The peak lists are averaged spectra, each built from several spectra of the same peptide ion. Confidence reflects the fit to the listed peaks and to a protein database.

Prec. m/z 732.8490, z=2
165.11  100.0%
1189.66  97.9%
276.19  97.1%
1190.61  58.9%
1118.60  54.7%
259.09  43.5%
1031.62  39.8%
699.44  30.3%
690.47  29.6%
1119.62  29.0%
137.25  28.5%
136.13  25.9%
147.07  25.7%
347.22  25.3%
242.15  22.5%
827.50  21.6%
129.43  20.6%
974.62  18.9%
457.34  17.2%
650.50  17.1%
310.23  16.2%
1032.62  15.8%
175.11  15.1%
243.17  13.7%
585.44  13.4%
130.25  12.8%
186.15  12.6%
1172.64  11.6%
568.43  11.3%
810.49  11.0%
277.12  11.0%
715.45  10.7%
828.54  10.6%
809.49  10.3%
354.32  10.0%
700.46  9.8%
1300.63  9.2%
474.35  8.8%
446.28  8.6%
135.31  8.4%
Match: FQASGFQNQFYK
Est. probability: 0.99
PTMs: none | Molecular formula: C69H93N17O19 | Explained intensity: 66%
Peaks accounted for: y10 at 1189.66, b2 at 276.19, y10 iso1 at 1190.61, y9 at 1118.60, y8 at 1031.62, y5 at 699.44, y9 iso1 at 1119.62, imm. Y at 136.13, y1 at 147.07, b3 at 347.22, y6 at 827.50, y7 at 974.62, y3 at 457.34, y11-H2O^2 at 650.50, y2 at 310.23, y8 iso1 at 1032.62, y4 at 585.44, y10-NH3 at 1172.64, y4-NH3 at 568.43, y6-NH3 at 810.49, y6 iso1 at 828.54, y6-H2O at 809.49, y5 iso1 at 700.46, b11-H2O or y11-NH3 at 1300.63, b5-NH3 at 474.35

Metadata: Sample species: Zea mays. Precursors were fragmented using HCD. Fragment m/z values are accurate only to about 0.5.